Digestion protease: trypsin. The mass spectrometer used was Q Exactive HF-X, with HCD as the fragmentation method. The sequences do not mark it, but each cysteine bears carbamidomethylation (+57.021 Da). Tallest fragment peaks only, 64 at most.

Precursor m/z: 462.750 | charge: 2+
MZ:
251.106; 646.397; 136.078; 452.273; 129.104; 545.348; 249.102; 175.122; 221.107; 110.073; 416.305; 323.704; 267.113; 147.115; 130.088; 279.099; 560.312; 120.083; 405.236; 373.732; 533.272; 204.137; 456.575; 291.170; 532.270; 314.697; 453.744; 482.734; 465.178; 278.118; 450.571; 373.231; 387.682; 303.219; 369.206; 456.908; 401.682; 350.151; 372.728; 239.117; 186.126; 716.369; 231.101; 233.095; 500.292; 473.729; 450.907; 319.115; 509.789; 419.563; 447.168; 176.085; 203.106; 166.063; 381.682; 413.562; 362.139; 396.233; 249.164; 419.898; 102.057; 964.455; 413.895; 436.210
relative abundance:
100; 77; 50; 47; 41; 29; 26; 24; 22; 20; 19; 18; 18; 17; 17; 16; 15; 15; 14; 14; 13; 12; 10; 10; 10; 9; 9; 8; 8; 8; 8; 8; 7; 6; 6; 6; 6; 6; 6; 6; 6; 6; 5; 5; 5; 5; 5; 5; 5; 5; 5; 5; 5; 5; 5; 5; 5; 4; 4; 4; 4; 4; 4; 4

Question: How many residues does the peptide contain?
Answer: Residue count: 7.

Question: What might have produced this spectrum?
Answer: DYTELKR
Confidence: almost certain, 99%

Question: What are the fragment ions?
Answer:
- 251.106: a2
- 646.397: y5
- 136.078: immonium Y
- 545.348: y4
- 175.122: y1
- 416.305: y3
- 323.704: y5++
- 279.099: b2
- 405.236: y6++
- 314.697: y5-H2O++
- 453.744: prec-H2O++
- 303.219: y2
- 231.101: int TE
- 203.106: int TE-CO
- 362.139: b3-H2O
- 396.233: y6-H2O++
- 102.057: immonium E

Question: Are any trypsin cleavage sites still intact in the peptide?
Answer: 1, on the C-terminal side of K6.

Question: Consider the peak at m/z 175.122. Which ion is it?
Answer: The peak at m/z 175.122 is the ion y1, which here means the last residue (R), charge 1+.